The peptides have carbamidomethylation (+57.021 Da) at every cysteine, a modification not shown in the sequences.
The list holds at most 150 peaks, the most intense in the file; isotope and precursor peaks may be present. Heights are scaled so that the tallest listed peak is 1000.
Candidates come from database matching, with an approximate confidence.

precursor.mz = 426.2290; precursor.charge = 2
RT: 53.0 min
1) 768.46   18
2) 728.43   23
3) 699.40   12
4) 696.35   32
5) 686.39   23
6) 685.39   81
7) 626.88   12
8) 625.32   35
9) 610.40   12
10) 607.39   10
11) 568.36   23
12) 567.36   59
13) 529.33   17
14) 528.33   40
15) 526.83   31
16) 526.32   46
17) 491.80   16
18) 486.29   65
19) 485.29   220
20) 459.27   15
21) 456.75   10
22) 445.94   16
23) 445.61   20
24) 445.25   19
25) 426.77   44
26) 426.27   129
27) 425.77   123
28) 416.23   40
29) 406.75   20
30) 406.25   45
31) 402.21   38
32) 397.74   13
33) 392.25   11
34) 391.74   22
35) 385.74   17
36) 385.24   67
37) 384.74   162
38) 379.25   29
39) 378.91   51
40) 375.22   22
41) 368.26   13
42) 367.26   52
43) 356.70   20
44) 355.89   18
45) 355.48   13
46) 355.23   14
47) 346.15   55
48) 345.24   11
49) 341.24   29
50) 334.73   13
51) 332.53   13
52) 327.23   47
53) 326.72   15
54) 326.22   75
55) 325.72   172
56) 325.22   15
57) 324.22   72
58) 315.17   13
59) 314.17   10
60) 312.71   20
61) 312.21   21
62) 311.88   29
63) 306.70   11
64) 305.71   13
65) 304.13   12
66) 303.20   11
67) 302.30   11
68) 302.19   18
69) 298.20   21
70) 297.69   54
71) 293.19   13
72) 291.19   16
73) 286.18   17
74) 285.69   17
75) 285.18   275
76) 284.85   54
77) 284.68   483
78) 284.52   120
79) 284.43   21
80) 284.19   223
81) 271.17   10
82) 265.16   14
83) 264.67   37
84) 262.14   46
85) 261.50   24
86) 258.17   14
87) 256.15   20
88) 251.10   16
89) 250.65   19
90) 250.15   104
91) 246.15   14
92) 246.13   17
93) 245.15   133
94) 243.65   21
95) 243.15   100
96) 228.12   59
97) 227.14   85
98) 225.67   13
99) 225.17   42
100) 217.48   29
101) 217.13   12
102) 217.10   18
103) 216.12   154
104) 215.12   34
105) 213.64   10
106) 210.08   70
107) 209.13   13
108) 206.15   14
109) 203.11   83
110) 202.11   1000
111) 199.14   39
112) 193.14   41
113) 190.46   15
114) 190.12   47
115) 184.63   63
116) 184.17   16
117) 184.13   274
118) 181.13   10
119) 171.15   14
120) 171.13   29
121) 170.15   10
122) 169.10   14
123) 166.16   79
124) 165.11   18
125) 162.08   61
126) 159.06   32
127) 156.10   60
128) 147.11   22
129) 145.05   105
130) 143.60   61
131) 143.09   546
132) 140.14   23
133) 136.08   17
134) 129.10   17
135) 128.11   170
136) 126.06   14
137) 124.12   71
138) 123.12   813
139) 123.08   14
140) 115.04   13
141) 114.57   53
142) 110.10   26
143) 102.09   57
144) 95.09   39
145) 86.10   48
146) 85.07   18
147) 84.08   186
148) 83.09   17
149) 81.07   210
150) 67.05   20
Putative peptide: [Acetyl]-LASYLDK, probability 40%; alternatively anything else, probability 60%
Annotation:
84.08 immonium K-17
128.11 a1
227.14 b2
156.10 b1
86.10 immonium L/I
262.14 y2
199.14 a2
625.32 y5
696.35 y6
375.22 y3
147.11 y1
136.08 immonium Y
129.10 y1-18
209.13 b2-18
314.17 b3

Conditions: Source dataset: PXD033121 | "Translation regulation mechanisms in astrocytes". This sample is of Mus musculus origin. Digestion enzyme: trypsin. Data were collected with HCD fragmentation on Q Exactive HF.